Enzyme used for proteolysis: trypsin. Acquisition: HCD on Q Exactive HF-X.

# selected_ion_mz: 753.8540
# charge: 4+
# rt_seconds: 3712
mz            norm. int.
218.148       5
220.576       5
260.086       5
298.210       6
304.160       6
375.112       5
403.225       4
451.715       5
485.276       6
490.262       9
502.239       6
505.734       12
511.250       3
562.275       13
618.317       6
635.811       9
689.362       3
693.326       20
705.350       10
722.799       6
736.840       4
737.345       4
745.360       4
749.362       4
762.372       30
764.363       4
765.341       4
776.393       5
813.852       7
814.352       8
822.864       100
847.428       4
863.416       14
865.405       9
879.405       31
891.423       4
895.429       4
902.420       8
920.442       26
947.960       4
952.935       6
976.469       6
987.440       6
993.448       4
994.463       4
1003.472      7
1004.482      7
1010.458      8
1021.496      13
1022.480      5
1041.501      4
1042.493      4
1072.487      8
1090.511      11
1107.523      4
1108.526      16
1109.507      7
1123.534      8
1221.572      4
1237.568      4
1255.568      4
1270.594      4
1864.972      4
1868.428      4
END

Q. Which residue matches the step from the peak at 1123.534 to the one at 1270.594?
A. For a gap of 147.060, the match is phenylalanine (F), with residue mass 147.068.

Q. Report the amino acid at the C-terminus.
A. Residue: arginine (R).

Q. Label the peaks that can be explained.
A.
mz,ion
304.160,y2
403.225,y3
490.262,y4
618.317,y5
705.350,y6
762.372,y7
863.416,y8
920.442,y9
1021.496,y10
511.250,y10(2+)
1108.526,y11
1255.568,y12
895.429,b9
1010.458,b10
505.734,b10(2+)
1123.534,b11
562.275,b11(2+)
1270.594,b12
635.811,b12(2+)
693.326,b13(2+)
736.840,b14(2+)
765.341,b15(2+)
822.864,b16(2+)
879.405,b17(2+)
952.935,b18(2+)
902.420,y9-18
451.715,y9-18(2+)
1003.472,y10-18
502.239,y10-18(2+)
1090.511,y11-18
1237.568,y12-18
993.448,b10-17
813.852,b16-18(2+)
814.352,b16-17(2+)
987.440,b19-18(2+)
749.362,precursor-18(4+)
260.086,internal DSG
375.112,internal DSGD
737.345,b14(2+) isotope
1004.482,y10-18 isotope

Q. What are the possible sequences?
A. SLGHSRGEADLFDSGDIFSTGTGSQSVER (very strong)

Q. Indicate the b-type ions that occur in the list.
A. b9, b10, b11, b12, b13, b14, b15, b16, b17 and b18.

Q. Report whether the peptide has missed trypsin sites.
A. Number missed: 1, directly after R6.